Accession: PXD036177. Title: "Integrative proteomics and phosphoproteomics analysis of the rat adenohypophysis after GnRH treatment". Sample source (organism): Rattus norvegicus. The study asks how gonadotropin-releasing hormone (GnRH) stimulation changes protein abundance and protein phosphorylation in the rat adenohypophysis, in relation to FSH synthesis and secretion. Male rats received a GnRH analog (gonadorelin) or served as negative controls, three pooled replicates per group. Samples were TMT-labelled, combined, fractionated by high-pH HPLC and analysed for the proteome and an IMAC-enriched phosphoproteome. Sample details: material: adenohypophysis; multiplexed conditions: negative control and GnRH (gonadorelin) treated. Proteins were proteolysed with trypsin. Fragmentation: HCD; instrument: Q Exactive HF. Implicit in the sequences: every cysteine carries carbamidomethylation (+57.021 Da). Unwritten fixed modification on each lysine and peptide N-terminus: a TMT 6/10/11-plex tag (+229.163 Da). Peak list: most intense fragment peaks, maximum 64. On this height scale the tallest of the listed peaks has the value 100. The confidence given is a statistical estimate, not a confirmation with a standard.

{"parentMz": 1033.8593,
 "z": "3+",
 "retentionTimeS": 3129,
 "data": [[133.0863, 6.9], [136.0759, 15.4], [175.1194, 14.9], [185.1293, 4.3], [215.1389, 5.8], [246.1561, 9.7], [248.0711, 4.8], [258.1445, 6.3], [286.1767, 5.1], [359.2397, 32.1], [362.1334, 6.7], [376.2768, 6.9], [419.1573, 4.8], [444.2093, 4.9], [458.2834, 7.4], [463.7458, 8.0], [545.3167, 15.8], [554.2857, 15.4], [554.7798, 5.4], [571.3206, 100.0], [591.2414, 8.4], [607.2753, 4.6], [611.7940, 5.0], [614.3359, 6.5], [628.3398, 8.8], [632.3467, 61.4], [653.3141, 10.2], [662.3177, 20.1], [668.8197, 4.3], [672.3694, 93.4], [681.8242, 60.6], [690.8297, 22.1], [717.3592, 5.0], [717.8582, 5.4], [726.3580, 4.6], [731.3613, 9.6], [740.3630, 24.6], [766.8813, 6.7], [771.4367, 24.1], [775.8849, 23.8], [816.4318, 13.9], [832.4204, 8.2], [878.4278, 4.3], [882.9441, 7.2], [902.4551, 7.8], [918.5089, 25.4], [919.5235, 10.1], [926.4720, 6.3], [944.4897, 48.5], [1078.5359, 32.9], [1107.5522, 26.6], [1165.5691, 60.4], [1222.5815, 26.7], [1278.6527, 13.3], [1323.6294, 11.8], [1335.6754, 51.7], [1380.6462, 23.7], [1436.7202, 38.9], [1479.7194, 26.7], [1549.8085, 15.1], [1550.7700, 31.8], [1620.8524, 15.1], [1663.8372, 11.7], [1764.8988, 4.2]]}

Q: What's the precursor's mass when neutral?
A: It comes to 3098.556 Da, via (m/z − 1.00728) × 3.

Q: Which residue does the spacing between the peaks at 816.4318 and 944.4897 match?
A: The peaks are 128.0579 apart, matching glutamine (Q) with residue mass 128.0586.

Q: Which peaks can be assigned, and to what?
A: y1 175.12, y2 246.16, y3 359.24, y5 571.32, y6 672.37, y7 771.44, y8 918.51, y9 1078.54, y10 1165.57, y11 1278.65, y12 1335.68, y13 1436.72, y14 1549.81, y15 1620.85, b2 458.28, b3 545.32, b4 632.35, b6 816.43, b7 944.49, b8 1107.55, b9 1222.58, b10 1323.63, b11 1380.65, b12 1479.72, b13 1550.77, b14 1663.84, b15 1764.90, b4-18 614.34, b7-18 926.47, int AL 185.13, int LT 215.14, int SC 248.07, int TGV 258.14, int ALT 286.18, int PSQYD 591.24, imm Y 136.08

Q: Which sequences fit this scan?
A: DLSSPSQYDTGVALTGLSCFVTPDLAR
Conf.: 0.99